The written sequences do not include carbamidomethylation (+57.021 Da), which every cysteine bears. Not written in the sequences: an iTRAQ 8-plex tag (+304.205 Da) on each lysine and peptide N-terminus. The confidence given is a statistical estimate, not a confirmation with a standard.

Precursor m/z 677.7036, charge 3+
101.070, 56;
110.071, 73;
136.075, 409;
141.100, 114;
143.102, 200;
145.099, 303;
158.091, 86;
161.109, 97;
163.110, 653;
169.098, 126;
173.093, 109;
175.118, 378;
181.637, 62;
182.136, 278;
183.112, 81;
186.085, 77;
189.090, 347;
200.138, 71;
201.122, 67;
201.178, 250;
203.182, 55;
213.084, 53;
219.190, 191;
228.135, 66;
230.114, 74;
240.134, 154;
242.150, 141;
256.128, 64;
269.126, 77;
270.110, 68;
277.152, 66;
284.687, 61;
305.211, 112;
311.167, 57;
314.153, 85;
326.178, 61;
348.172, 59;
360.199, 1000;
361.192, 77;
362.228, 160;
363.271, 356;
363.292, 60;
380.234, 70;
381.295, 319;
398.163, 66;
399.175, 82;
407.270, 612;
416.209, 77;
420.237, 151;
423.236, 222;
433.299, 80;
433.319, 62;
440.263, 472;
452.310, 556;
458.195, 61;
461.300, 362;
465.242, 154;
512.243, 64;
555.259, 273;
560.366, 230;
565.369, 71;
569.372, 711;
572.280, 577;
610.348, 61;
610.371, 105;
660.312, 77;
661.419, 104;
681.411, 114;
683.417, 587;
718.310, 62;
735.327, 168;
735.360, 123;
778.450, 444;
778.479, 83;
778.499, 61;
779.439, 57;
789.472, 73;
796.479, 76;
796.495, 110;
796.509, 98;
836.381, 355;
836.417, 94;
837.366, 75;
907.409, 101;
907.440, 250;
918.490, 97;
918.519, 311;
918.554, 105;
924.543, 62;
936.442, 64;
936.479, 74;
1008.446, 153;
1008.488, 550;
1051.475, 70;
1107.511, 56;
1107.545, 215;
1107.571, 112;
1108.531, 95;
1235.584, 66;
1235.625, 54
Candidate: GVVTQEYATPAAVPPAR (high)
Modifications: only the fixed ones; Elemental formula: C84[13C]7H147N24[15N]O27; Monoisotopic mass: 2030.1103 Da; Precursor mass error: -10.5 ppm; Explained intensity: 24%; Bonds covered: 11 of 16; Observed mass: 2030.089 Da; Order taken from the database: Y7-T9, A12-V13, P14-A16
Interpreted peaks: {"175.118": "y1", "440.263": "y4", "610.371": "y6", "681.411": "y7", "778.450": "y8", "362.228": "b1", "461.300": "b2", "560.366": "b3", "661.419": "b4", "789.472": "b5", "918.519": "b6", "158.091": "y1-NH3", "326.178": "y3-NH3", "423.236": "y4-NH3", "1235.625": "b9-H2O", "433.299": "a2", "240.134": "int PAA", "242.150": "int AAV", "101.070": "imm(Q)", "136.075": "imm(Y)", "305.211": "cleaved tag"}

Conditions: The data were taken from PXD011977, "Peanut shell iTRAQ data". Source species: Arachis hypogaea. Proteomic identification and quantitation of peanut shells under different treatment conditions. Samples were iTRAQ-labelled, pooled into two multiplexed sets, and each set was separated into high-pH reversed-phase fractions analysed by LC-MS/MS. Enzyme used for proteolysis: trypsin. The instrument in this experiment was TripleTOF 5600.